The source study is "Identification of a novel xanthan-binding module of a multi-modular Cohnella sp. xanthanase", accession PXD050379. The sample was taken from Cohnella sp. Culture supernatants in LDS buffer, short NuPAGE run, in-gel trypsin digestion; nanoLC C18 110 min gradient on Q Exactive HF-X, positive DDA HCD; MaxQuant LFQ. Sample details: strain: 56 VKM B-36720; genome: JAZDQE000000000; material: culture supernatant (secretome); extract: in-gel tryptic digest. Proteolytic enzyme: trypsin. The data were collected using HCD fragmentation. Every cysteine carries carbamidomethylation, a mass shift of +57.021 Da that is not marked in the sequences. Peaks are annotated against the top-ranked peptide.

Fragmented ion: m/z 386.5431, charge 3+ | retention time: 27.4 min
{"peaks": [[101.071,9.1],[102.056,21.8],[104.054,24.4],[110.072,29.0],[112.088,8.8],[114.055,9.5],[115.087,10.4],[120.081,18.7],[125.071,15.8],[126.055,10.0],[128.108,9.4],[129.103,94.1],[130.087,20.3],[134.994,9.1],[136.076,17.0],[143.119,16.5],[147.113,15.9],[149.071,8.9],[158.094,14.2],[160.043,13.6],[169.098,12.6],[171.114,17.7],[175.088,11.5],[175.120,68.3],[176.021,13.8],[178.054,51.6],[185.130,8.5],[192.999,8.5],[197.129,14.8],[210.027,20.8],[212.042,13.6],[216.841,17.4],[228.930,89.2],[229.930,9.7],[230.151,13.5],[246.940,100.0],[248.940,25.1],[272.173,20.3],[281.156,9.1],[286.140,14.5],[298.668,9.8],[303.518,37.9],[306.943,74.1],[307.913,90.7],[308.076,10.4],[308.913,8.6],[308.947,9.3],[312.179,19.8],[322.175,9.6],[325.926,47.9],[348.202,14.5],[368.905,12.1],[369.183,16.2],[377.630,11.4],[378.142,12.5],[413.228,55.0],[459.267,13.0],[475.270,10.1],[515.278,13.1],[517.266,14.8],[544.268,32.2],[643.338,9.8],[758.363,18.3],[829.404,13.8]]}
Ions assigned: 175.120 -> y1, 312.179 -> y2, 413.228 -> y3, 544.268 -> y4, 643.338 -> y5, 322.175 -> y5++, 758.363 -> y6, 829.404 -> y7, 230.151 -> b2, 158.094 -> y1-NH3, 286.140 -> int VAD, 104.054 -> imm M, 110.072 -> imm H, 112.088 -> imm R-NH3
Leading candidate: TKVADVMTHR (0.99)
Intensity explained: 22%; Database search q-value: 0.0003; Protein: Tail sheath protein C-terminal domain-containing protein (DFP98_11137, A0A3D9JRB2); Residues: 350-359; Measured neutral mass: 1156.607 Da; Residues whose order the peaks leave open: T1-K2